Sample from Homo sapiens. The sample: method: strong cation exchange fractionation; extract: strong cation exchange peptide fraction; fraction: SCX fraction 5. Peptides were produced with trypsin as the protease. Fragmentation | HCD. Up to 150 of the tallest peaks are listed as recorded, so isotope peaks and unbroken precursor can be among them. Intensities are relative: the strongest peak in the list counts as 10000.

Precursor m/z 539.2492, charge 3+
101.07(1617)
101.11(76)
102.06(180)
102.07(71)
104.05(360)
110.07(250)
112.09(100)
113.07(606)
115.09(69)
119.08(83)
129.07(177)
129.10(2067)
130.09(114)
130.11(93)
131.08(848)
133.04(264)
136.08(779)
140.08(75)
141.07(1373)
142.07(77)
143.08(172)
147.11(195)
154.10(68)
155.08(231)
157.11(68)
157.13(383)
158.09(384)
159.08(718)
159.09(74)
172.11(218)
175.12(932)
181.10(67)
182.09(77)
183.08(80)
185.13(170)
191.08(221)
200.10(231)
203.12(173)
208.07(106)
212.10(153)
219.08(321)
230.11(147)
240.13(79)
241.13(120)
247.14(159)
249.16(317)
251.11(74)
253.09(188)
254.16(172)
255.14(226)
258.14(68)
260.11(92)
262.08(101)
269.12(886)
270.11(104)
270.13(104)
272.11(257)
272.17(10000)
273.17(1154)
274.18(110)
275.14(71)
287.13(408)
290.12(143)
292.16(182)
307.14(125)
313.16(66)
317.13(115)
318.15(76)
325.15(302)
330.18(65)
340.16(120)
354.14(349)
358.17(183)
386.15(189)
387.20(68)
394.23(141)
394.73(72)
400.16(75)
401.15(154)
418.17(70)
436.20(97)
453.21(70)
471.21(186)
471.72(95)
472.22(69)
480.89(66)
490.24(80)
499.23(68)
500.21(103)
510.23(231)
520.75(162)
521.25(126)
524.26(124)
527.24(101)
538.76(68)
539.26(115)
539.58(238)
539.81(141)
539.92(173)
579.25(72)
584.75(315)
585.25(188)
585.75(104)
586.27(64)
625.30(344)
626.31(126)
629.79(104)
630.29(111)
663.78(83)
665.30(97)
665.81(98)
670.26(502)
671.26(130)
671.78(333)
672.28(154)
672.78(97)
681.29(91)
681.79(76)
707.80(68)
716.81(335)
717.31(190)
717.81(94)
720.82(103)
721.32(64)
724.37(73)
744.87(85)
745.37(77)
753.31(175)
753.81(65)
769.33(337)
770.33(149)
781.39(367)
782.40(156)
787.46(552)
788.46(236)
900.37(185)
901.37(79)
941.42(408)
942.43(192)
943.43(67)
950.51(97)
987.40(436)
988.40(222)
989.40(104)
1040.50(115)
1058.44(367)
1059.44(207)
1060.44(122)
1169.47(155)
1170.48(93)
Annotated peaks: 175.12: y1 +R, 272.17: y2 +P, 387.20: y3 +D, 524.26: y4 +H, 625.30: y5 +T, 313.16: y5^2, 724.37: y6 +V, 781.39: y7 +G, 941.42: y8 +C(cam), 471.21: y8^2, 520.75: y9^2 +V, 586.27: y10^2 +M, 629.79: y11^2 +S, 665.30: y12^2 +A, 159.08: b2 +GT, 287.13: b3 +Q, 358.17: b4 +A, 157.11: y1-H2O, 158.09: y1-NH3, 254.16: y2-H2O, 255.14: y2-NH3, 720.82: y13-NH3^2, 141.07: b2-H2O, 269.12: b3-H2O, 270.11: b3-NH3, 340.16: b4-H2O, 663.78: b13-H2O^2, 131.08: a2, 330.18: a4, 172.11: QA-CO internal, 191.08: SM-CO internal, 200.10: QA internal, 212.10: TQ-H2O internal, 219.08: SM internal, 230.11: TQ internal, 240.13: GVT-H2O internal, 253.09: HD internal, 258.14: GVT internal, 260.11: VC(cam) internal, 272.11: ASM-H2O internal, 290.12: ASM internal, 317.13: VC(cam)G internal, 318.15: SMV internal, 354.14: THD internal, 418.17: QASM internal, 453.21: VTHD internal, 101.07: Imm-Q, 104.05: Imm-M, 110.07: Imm-H, 112.09: Imm-R-NH3, 133.04: Imm-C(cam), 102.07: Imm-Q+i, 142.07: b2-H2O+i, 270.13: b3-H2O+i, 273.17: y2+i, 274.18: y2+2i, 471.72: y8^2+i, 472.22: y8^2+2i, 521.25: y9^2+i, 626.31: y5+i, 630.29: y11^2+i, 665.81: y12^2+i, 721.32: y13-NH3^2+i, 782.40: y7+i, 942.43: y8+i, 943.43: y8+2i
Putative peptide: GTQASMVC(cam)GVTHDPR
How sure: confident
Error: +0.9 ppm; Explained intensity: 62%; Source protein: Protein sidekick-2 (SDK2, Q58EX2); Order taken from the database: G1-T2